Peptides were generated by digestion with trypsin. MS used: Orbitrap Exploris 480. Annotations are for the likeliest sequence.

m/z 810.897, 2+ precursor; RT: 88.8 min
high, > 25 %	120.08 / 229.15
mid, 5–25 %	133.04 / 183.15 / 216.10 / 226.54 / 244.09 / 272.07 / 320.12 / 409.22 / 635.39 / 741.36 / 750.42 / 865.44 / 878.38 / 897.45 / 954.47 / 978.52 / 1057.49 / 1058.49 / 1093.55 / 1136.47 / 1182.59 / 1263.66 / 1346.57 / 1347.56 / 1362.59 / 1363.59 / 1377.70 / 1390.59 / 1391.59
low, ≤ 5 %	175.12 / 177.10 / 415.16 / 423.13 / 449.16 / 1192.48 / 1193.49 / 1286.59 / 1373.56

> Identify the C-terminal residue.
R (arginine).

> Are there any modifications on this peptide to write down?
Nope.

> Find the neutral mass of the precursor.
1619.779 Da, where the mass equals 2 times (m/z − 1.00728).

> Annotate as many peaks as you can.
y1 = 175.12 | y3 = 409.22 | y5 = 635.39 | y6 = 750.42 | y7 = 865.44 | y8 = 978.52 | y9 = 1093.55 | y11 = 1263.66 | y12 = 1377.70 | b2 = 244.09 | b4 = 415.16 | a2 = 216.10

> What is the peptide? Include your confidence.
1) NENGLDIDDLIAYR, probability 0.99

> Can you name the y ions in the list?
y1, y3, y5, y6, y7, y8, y9, y11 and y12.